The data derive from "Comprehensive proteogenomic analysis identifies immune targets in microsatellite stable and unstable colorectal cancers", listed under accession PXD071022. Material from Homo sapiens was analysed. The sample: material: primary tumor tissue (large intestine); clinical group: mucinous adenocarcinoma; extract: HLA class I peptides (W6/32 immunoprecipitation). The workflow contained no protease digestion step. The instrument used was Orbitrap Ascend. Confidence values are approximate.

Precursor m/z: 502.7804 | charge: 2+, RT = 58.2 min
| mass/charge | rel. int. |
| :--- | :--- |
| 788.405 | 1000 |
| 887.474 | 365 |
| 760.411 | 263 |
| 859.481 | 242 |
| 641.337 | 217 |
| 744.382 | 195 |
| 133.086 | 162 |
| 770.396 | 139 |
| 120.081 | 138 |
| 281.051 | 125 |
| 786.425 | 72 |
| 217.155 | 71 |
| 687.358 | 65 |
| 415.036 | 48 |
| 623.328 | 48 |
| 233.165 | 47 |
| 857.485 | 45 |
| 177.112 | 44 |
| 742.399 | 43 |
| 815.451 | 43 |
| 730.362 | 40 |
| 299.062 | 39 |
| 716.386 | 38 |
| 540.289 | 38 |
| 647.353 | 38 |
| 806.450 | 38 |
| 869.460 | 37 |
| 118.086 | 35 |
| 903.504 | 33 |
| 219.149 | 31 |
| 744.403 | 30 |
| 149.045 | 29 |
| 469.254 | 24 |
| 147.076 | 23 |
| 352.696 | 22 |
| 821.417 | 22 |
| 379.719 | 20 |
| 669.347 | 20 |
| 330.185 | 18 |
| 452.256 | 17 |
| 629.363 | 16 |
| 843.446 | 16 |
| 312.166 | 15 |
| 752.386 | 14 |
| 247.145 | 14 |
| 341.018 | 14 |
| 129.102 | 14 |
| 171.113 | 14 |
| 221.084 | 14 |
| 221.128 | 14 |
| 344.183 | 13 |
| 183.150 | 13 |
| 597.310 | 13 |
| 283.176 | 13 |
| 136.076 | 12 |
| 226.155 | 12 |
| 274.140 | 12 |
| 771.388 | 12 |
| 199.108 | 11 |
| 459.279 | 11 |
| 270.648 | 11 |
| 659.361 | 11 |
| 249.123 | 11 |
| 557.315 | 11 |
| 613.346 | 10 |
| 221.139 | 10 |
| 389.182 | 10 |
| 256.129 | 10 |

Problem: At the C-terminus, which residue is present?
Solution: It is valine (V).

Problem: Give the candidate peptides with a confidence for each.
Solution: TPNRATFVV
Estimated confidence: high, 99%

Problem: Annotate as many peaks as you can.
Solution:
mz,ion
788.405,b7
887.474,b8
760.411,a7
859.481,a8
641.337,b6
770.396,b7-H2O
120.081,immonium F
217.155,y2
687.358,internal PNRATF
623.328,b6-H2O
540.289,b5
806.450,y7
869.460,b8-H2O
118.086,y1
903.504,y8
219.149,internal FV-CO
469.254,b4
452.256,y8++
312.166,b6-H2O++
247.145,internal FV
171.113,a2
221.128,internal TF-CO
199.108,b2
270.648,b5++
249.123,internal TF
613.346,a6

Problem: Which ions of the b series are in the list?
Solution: b2, b4, b5, b6, b7 and b8.

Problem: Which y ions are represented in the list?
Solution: y1, y2, y7 and y8.

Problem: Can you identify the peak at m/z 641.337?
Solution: mz=641.337; ion=b6; description=the first 6 residues (TPNRAT), charge 1+